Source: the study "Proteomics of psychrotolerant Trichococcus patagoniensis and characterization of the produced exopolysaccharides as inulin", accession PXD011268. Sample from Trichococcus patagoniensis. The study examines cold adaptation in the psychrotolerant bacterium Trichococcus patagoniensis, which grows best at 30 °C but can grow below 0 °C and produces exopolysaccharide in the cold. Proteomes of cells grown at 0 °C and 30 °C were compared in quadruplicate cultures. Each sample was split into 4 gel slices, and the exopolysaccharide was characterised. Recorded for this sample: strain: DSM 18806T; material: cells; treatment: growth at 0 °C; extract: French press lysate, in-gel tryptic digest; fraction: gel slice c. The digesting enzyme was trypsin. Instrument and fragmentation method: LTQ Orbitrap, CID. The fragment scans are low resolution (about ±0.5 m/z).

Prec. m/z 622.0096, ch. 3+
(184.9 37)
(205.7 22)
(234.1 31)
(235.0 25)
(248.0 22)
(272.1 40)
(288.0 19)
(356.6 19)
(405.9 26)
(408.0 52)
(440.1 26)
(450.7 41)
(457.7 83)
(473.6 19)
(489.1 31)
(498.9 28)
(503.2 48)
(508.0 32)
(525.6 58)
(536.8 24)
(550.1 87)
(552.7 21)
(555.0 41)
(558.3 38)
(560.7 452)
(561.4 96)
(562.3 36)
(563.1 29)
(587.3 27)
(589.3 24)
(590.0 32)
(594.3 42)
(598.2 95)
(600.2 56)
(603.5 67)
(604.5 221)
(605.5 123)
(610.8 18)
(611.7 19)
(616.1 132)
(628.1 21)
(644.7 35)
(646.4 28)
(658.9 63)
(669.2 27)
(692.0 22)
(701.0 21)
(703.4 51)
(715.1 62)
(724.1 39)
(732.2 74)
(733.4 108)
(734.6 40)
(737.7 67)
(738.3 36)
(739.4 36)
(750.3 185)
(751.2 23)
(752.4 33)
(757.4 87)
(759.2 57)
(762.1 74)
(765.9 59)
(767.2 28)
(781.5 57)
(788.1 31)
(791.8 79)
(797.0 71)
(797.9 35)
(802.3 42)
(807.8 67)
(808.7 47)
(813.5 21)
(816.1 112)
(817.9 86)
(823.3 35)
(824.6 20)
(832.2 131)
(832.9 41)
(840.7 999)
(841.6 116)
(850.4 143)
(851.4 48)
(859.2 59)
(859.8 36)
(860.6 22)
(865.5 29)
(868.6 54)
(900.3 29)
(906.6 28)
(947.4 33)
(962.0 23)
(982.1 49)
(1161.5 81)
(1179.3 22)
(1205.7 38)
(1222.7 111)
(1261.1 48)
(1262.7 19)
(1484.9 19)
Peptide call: ALSEKINFEEVKELSK, probability 99%
Elemental formula: C83H138N20O28 | Calculated mass: 1862.9989 Da | Explained intensity: 44% | Bonds covered: 6 of 15 | From protein: Phospho-2-dehydro-3-deoxyheptonate aldolase (C8U37_11281, A0A2T5IJ43) | Organism: Trichococcus patagoniensis | Neutral mass: 1863.007 Da | Residues the ladder does not order: A1-L2, E4-I6, N7-E10, K12-L14, S15-K16
Ion assignments:
mz,ion
234.1,y2
272.1,b3
457.7,b12-H2O³⁺
560.7,y14³⁺
604.5,y5
616.1,p-H2O³⁺
703.4,y6
739.4,b7-NH3
750.3,b13-H2O²⁺
797.0,y13²⁺
816.1,b14²⁺
832.2,y7 or y14-NH3²⁺
840.7,y14²⁺
850.4,b15-H2O²⁺
1161.5,b10
1222.7,y10